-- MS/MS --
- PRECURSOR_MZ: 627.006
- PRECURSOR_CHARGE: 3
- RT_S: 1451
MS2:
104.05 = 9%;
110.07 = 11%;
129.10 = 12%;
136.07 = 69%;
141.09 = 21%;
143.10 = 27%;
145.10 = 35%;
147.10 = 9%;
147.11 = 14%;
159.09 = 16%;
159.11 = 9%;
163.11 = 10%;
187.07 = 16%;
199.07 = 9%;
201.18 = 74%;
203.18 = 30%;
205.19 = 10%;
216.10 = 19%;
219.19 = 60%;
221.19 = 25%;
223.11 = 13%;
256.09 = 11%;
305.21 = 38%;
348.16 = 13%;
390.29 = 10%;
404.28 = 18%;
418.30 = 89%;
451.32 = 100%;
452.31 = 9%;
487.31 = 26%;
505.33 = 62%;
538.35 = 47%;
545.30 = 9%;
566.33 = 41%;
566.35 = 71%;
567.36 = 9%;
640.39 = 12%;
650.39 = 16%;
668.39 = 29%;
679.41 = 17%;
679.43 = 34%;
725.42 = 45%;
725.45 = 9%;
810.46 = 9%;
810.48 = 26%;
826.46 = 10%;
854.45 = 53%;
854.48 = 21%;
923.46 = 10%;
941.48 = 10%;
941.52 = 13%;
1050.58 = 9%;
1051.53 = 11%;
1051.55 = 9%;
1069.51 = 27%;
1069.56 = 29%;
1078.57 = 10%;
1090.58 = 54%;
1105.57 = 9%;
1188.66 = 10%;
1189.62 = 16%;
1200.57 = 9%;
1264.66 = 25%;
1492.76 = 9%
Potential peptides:
1. [iTRAQ8plex]-LSYGESQMLDK[iTRAQ8plex] (confidence 99%)
Elemental formula: C68[13C]14H135N19[15N]2O26S | Intensity explained: 46% | Bond coverage: 10 of 10 | Protein match: V-type proton ATPase subunit (Ahy_A04g017692, A0A444ZQB2) | Order taken from the database: none
Peak annotations:
104.05 imm(M)
136.07 imm(Y)
187.07 int GE
216.10 int SQ
390.29 a1
418.30 b1
451.32 y1
487.31 b2-H2O
505.33 b2
566.35 y2
640.39 a3
650.39 b3-H2O
668.39 b3
679.43 y3
725.42 b4
810.46 y4
826.46 a5
854.45 b5
941.48 b6
1051.53 b7-H2O
1069.56 b7
1200.57 b8

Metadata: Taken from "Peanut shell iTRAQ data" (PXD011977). The sample was obtained from Arachis hypogaea. Recorded for this sample: run type: fraction series; material: shell; extract: high-pH reversed-phase peptide fraction; itraq channels: mixed treatment conditions. The peptides come from proteins digested with trypsin. The mass spectrometer used for acquisition was TripleTOF 5600.